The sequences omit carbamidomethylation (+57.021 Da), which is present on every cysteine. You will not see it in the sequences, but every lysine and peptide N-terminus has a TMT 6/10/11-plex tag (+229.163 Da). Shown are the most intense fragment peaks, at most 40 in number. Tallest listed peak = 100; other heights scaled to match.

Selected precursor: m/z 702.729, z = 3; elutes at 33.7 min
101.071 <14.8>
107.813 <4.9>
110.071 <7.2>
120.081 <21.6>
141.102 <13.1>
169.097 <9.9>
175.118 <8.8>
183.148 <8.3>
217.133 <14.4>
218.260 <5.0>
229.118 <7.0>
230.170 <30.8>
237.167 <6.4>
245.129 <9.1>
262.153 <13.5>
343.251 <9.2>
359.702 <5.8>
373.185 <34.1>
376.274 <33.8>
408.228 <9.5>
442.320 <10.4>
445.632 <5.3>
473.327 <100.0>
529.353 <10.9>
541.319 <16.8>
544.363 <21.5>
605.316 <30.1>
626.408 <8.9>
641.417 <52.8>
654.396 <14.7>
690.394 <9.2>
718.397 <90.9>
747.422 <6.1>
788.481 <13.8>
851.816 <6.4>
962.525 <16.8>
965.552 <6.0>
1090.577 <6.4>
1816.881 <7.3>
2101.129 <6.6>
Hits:
1. M(ox)VEIPFQVEFPAPK (confidence 99%)
Modified residues: oxidation on M1
Chemical formula: C94[13C]8H158N18[15N]2O25S
Theoretical neutral mass: 2105.1637 Da
Explained intensity: 79%
Bond coverage: 9 of 13
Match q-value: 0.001
Organism: Gallus gallus
Precursor neutral mass: 2105.165 Da
Order not fixed by the main ion series: M1-E3, P5-F6, V8-E9
Interpreted peaks:
101.07,Imm-Q
120.08,Imm-F
141.10,int. PA-CO
169.10,int. PA
217.13,int. PF-CO
229.12,int. VE
230.17,whole tag
237.17,y(2)++
245.13,int. PF
373.19,int. PFQ
376.27,y(1)
473.33,y(2)
541.32,b(3)-CH4SO
544.36,y(3)
605.32,b(3)
641.42,y(4)
654.40,b(4)-CH4SO
718.40,b(4)
788.48,y(5)
962.53,b(6)
1090.58,b(7)

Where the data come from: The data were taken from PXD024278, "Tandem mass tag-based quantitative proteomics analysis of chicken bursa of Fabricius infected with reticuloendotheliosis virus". The sample originates from Gallus gallus. Recorded for this sample: strain: specific-pathogen-free chicken; material: bursa of Fabricius; fraction: 8. Protein digestion was performed with trypsin. How were the spectra acquired? On Q Exactive Plus, using HCD.